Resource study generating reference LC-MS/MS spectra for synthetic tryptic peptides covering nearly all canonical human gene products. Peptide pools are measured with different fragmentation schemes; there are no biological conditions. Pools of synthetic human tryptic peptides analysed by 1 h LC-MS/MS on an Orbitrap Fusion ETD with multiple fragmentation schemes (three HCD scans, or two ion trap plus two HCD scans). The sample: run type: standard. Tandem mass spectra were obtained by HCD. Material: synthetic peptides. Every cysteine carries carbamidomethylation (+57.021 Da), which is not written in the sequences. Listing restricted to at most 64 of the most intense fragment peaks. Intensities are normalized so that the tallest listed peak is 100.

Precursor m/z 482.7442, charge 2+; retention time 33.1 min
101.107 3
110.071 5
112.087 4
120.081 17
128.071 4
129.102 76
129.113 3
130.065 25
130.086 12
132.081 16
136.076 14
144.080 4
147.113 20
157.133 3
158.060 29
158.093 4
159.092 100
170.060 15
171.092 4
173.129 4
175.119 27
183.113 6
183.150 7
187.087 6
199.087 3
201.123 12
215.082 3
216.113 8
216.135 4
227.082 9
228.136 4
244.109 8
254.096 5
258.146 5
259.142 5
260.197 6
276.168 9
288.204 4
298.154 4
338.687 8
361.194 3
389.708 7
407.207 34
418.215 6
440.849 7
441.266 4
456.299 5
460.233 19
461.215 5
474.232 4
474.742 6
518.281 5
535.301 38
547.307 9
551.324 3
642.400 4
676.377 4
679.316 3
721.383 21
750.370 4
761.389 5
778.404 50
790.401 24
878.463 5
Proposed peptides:
#1 WGWKMTR 99%
Chemical formula: C45H65N13O9S | Mass error: -1.1 ppm | Order not fixed by the main ion series: none
Annotated peaks:
101.107 3 Imm-K
110.071 5 unassigned
112.087 4 Imm-R-17
120.081 17 unassigned
128.071 4 unassigned
129.102 76 unassigned
129.113 3 Imm-R
130.065 25 unassigned
130.086 12 unassigned
132.081 16 unassigned
136.076 14 unassigned
144.080 4 unassigned
147.113 20 unassigned
157.133 3 unassigned
158.060 29 unassigned
158.093 4 y1-17
159.092 100 Imm-W
170.060 15 unassigned
171.092 4 unassigned
173.129 4 unassigned
175.119 27 y1
183.113 6 unassigned
183.150 7 unassigned
187.087 6 unassigned
199.087 3 unassigned
201.123 12 unassigned
215.082 3 unassigned
216.113 8 a2
216.135 4 unassigned
227.082 9 unassigned
228.136 4 unassigned
244.109 8 b2
254.096 5 unassigned
258.146 5 unassigned
259.142 5 y2-17
260.197 6 unassigned
276.168 9 y2
288.204 4 unassigned
298.154 4 unassigned
338.687 8 unassigned
361.194 3 y5(2+)
389.708 7 y6(2+)
407.207 34 y3
418.215 6 unassigned
440.849 7 unassigned
441.266 4 unassigned
456.299 5 unassigned
460.233 19 unassigned
461.215 5 unassigned
474.232 4 precursor-17(2+)
474.742 6 unassigned
518.281 5 y4-17
535.301 38 y4
547.307 9 unassigned
551.324 3 unassigned
642.400 4 unassigned
676.377 4 unassigned
679.316 3 unassigned
721.383 21 y5
750.370 4 unassigned
761.389 5 unassigned
778.404 50 y6
790.401 24 unassigned
878.463 5 unassigned